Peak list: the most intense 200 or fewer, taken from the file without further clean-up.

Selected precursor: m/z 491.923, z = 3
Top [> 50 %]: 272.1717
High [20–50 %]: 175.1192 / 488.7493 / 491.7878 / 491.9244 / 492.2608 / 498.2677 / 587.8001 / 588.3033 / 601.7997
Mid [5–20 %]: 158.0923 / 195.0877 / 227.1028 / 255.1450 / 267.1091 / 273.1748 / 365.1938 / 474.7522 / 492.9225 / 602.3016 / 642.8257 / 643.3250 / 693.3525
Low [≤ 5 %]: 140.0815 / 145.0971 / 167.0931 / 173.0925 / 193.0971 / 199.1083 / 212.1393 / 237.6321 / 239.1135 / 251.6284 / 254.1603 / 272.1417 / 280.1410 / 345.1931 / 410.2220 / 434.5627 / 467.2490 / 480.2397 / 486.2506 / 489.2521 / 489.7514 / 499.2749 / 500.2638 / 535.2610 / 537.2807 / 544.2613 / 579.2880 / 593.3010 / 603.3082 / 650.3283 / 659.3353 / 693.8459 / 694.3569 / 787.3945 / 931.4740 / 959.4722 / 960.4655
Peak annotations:
272.1717,y(2)
491.9244,prec+++
175.1192,y(1)
601.7997,b(11)++
498.2677,y(4)
492.2608,prec+++ iso1
488.7493,b(9)++
602.3016,b(11)++ iso1
255.1450,y(2)-NH3
642.8257,y(11)-NH3++
158.0923,y(1)-NH3
693.3525,y(12)-NH3++
643.3250,y(11)-NH3++ iso1
365.1938,b(7)-NH3++
273.1748,y(2) iso1
227.1028,internal EP
537.2807,b(10)++
145.0971,a(2)
489.2521,b(9)++ iso1
959.4722,b(9)-NH3
499.2749,y(4) iso1
486.2506,prec-NH3+++
480.2397,b(9)-NH3++
489.7514,b(9)++ iso2
199.1083,internal EP-CO
345.1931,b(6)++
650.3283,b(12)++
254.1603,y(2)-H2O
434.5627,y(11)+++
173.0925,b(2)
Candidates:
1. ATGRFRGTEPEPR, probability 99%
PTMs: none; Molecular formula: C62H100N22O20; Matched intensity: 70%; Bonds covered: 6 of 12; Protein: Sulfurtransferase (MPST, A0A9L0RW88); Location: 552-564; Organism: Equus caballus; Order not fixed by the main ion series: A1-T2, G3-R6, G7-E9

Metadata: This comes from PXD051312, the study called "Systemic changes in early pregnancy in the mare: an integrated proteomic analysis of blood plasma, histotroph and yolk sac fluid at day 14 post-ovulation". organism=Equus caballus. The protease used was trypsin. MS/MS fragmentation: HCD.